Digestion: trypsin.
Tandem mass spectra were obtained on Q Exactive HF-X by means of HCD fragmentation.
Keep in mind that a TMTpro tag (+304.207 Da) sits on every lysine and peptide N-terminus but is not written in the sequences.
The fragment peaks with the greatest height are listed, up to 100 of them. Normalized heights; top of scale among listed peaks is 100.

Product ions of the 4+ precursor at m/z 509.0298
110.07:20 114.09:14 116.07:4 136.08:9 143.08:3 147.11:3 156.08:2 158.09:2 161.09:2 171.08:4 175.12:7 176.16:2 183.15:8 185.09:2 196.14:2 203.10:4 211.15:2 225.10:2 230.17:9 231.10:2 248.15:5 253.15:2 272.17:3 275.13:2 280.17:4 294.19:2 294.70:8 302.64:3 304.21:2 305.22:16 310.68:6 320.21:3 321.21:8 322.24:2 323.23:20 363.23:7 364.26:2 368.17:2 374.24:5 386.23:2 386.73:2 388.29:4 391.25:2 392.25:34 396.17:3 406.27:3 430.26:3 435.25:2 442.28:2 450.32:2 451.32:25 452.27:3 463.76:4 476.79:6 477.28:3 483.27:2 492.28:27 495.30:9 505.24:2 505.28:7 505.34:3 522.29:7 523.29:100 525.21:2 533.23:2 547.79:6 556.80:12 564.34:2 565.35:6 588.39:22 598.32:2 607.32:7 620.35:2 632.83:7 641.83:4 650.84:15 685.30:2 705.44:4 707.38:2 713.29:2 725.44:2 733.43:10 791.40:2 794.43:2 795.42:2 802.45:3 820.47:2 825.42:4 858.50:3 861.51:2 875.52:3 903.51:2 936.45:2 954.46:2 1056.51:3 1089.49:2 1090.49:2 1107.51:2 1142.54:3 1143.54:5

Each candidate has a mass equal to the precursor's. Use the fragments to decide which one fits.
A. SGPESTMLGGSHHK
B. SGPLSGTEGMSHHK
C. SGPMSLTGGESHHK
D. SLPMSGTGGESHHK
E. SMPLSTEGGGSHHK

The peptide is SMPLSTEGGGSHHK (E). b and y ions matched to peaks: 8 for A, 6 for B, 6 for C, 11 for D and 17 for E.

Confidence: very high
Fragment matches: 110.07 is imm(H), 183.15 is int PL-CO, 203.10 is int TE-CO, 211.15 is int PL, 225.10 is int SH, 231.10 is int TE, 275.13 is int HH, 294.70 is y2^2, 305.22 is cleaved tag, 363.23 is y3^2, 364.26 is a1, 392.25 is b1, 435.25 is y5^2, 451.32 is y1, 463.76 is y6^2, 483.27 is y7-H2O^2, 492.28 is y7^2, 495.30 is a2, 505.28 is b2-H2O, 523.29 is b2, 547.79 is y8-H2O^2, 556.80 is y8^2, 588.39 is y2, 598.32 is y9-H2O^2, 607.32 is y9^2, 620.35 is b3, 641.83 is y10-H2O^2, 650.84 is y10^2, 705.44 is a4, 707.38 is y11^2, 725.44 is y3, 733.43 is b4, 802.45 is b5-H2O, 820.47 is b5, 903.51 is b6-H2O